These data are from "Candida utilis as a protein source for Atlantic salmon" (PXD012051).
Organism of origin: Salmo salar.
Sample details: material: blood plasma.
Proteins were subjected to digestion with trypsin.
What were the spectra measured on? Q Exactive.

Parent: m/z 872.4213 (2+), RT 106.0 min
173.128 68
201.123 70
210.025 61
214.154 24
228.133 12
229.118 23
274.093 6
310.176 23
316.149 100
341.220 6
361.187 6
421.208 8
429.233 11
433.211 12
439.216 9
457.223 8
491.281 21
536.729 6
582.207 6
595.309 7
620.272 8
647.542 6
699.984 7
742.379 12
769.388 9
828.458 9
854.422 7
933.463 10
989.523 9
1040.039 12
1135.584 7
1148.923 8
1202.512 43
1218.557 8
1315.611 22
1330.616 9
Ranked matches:
- SIDLLDDTEFK(fo)EYK [90%]
Modified residues: formylation on K11
Error: +1.7 ppm
Intensity explained: 61%
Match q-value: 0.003
From protein: Apolipoprotein A-I (APOA1, B5XBH3)
Position in protein: 50-63
Precursor neutral mass: 1742.828 Da
Order taken from the database: S1-I2, D6-E9, Y13-K14
Fragment annotation:
m/z 173.128: a2
m/z 201.123: b2
m/z 229.118: int. ID
m/z 310.176: y2
m/z 316.149: b3
m/z 421.208: y3-H2O
m/z 429.233: b4
m/z 433.211: int. EFK(fo)
m/z 439.216: y3
m/z 595.309: y4
m/z 742.379: y5
m/z 1202.512: y9
m/z 1315.611: y10